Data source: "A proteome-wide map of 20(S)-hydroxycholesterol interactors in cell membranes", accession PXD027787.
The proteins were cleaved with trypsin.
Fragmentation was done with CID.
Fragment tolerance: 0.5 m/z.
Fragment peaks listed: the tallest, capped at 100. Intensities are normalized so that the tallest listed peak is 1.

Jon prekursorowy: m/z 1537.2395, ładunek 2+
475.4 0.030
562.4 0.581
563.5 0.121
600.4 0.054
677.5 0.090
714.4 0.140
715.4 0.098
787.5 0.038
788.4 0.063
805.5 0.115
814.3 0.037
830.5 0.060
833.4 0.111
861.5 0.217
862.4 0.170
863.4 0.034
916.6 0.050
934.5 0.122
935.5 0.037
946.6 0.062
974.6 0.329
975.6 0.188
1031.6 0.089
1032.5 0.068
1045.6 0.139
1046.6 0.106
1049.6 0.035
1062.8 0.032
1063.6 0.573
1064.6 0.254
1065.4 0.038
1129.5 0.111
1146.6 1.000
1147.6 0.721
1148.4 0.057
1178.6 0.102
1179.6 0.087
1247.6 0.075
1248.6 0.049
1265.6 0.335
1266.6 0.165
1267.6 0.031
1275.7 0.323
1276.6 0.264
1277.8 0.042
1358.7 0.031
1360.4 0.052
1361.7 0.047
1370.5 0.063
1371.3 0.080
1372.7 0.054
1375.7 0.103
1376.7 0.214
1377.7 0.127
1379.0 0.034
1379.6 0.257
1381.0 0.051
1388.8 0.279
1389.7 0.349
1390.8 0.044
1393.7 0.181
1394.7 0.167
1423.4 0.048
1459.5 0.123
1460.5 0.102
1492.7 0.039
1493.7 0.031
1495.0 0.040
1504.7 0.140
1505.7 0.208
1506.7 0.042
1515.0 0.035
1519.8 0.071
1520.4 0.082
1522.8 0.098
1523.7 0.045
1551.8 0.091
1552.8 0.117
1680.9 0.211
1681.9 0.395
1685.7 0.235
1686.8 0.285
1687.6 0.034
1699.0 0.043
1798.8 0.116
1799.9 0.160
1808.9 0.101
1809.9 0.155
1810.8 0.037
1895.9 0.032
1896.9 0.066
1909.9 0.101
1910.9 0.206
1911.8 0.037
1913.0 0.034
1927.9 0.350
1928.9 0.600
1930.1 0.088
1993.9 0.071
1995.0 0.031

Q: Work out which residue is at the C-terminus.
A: That is lysine (K).

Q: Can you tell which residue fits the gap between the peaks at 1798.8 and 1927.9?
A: The step is 129.1; glutamate (E) has residue mass 129.0 and matches it.

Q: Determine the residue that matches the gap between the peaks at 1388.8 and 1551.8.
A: They sit 163.0 apart, and that matches tyrosine (Y) (residue mass 163.1).

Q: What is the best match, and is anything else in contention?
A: (tmt)-SPWNFLGDELYEQSDEEQDSVK(tmt) (prob. 99%)

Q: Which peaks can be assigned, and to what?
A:
475.4 y2
562.4 y3
677.5 y4
805.5 y5
934.5 y6
1063.6 y7
1178.6 y8
1265.6 y9
1393.7 y10
1522.8 y11
1685.7 y12
1798.8 y13
1927.9 y14
600.4 b3
714.4 b4
861.5 b5
974.6 b6
1031.6 b7
1146.6 b8
1275.7 b9
1388.8 b10
1551.8 b11
1680.9 b12
1808.9 b13
1895.9 b14
787.5 y5-H2O
788.4 y5-NH3
916.6 y6-H2O
1045.6 y7-H2O
1375.7 y10-H2O
1376.7 y10-NH3
1504.7 y11-H2O
1505.7 y11-NH3
1909.9 y14-H2O
1910.9 y14-NH3
1129.5 b8-NH3
1993.9 b15-NH3
833.4 a5
946.6 a6
563.5 y3 13C
935.5 y6 13C
975.6 b6 13C
1032.5 b7 13C
1064.6 y7 13C
1147.6 b8 13C
1179.6 y8 13C
1266.6 y9 13C
1276.6 b9 13C
1377.7 y10-NH3 13C
1394.7 y10 13C
1506.7 y11-NH3 13C
1523.7 y11 13C
1686.8 y12 13C
1799.9 y13 13C
1911.8 y14-NH3 13C
1995.0 b15-NH3 13C

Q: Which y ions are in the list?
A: y2, y3, y4, y5, y6, y7, y8, y9, y10, y11, y12, y13 and y14.